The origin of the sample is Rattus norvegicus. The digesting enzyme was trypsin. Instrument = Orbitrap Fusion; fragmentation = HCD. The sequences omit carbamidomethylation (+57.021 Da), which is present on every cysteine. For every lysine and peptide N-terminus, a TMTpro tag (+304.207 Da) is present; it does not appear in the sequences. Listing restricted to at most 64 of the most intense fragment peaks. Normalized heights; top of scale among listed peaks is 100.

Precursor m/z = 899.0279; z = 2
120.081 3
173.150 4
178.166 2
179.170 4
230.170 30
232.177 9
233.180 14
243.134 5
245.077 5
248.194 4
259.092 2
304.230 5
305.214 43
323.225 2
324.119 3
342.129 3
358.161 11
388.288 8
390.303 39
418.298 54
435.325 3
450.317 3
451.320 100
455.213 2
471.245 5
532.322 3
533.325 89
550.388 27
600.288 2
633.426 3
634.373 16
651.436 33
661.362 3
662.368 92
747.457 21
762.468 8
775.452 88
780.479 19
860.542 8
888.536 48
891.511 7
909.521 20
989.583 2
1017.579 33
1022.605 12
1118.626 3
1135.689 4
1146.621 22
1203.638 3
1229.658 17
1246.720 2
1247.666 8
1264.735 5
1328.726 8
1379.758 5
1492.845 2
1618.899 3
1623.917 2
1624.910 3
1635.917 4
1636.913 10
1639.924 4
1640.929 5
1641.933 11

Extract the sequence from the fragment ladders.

From precursor m/z 899.0279 and charge 2+, the neutral mass comes to 1796.041 Da.

y ladder from the C-terminus, baseline water + proton = 19.018:
y1 451.320: +432.302 = K(+304.21)
y2 550.388: +99.068 = V
y3 651.436: +101.048 = T
y4 780.479: +129.043 = E
y5 909.521: +129.042 = E
y6 1022.605: +113.084 = L/I
y7 1135.689: +113.084 = L/I
y8 1264.735: +129.046 = E
y9 1379.758: +115.023 = D
Subtract the last y ion from the whole peptide (MH+): 417.29 = L/I with the terminal +304.21

Reading the b ions from the N-terminus, with a proton (1.007) as the start:
b1 418.298: +417.291 = L/I with the terminal +304.21
b2 533.325: +115.027 = D
b3 662.368: +129.043 = E
b4 775.452: +113.084 = L/I
b5 888.536: +113.084 = L/I
b6 1017.579: +129.043 = E
b7 1146.621: +129.042 = E
b8 1247.666: +101.045 = T
Gap between the last b ion and the whole peptide (MH+, less water): 531.37 = a mass that would fit K(+304.21) + V

Answer: the peptide is IDELIEETVK, with calculated mass 1796.043 Da. Telling L from I takes more than these masses.

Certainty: confident
Assignments:
int. EL 243.134
int. DE 245.077
int. EE 259.092
cleaved tag 305.214
int. DEL 358.161
a1 390.303
b1 418.298
y1 451.320
int. DELI 471.245
b2 533.325
y2 550.388
y3-H2O 633.426
a3 634.373
y3 651.436
b3 662.368
a4 747.457
y4-H2O 762.468
b4 775.452
y4 780.479
a5 860.542
b5 888.536
y5-H2O 891.511
y5 909.521
a6 989.583
b6 1017.579
y6 1022.605
a7 1118.626
y7 1135.689
b7 1146.621
b8-H2O 1229.658
y8-H2O 1246.720
b8 1247.666
y8 1264.735
b9-H2O 1328.726
y9 1379.758